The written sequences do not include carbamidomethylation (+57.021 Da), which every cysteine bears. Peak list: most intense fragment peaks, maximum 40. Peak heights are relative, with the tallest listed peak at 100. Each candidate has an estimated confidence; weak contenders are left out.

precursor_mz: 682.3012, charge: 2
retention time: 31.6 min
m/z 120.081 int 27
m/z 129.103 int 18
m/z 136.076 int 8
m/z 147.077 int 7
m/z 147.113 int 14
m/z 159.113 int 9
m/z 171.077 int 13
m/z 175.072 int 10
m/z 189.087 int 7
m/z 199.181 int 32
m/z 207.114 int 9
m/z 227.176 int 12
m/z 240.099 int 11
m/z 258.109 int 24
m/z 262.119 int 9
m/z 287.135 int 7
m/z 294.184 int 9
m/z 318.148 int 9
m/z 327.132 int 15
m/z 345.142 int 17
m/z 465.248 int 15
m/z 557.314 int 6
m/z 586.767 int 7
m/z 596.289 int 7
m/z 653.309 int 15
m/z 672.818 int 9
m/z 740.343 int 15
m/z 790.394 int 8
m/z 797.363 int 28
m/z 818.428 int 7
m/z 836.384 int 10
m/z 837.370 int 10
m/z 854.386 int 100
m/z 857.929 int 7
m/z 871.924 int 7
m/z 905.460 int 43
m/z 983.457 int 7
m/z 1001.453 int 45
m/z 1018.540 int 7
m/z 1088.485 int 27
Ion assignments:
mz,ion
854.386,y9
1001.453,y10
797.363,y8
120.081,imm. F
1088.485,y11
258.109,b3-H2O
129.103,y1-H2O
345.142,b4-H2O
740.343,y7
465.248,y4
653.309,y6
147.113,y1
171.077,internal ST-H2O
175.072,b2
294.184,y2
262.119,internal NF
189.087,internal ST
596.289,y5
147.077,a2
Likeliest peptide: SSTSFGGSGMGNFK
Probability correct: 0.99
Other candidates: none close
PTMs: none; Molecular formula: C57H86N16O21S; Theoretical neutral mass: 1362.5874 Da; Error: +0.3 ppm; Bonds covered: 11 of 13; Protein match: DnaJ homolog subfamily B member 6 (DNAJB6, O75190); Organism: Homo sapiens; Order not shown by the fragments: G11-N12

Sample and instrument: The sample originates from Homo sapiens. Fragmentation | HCD.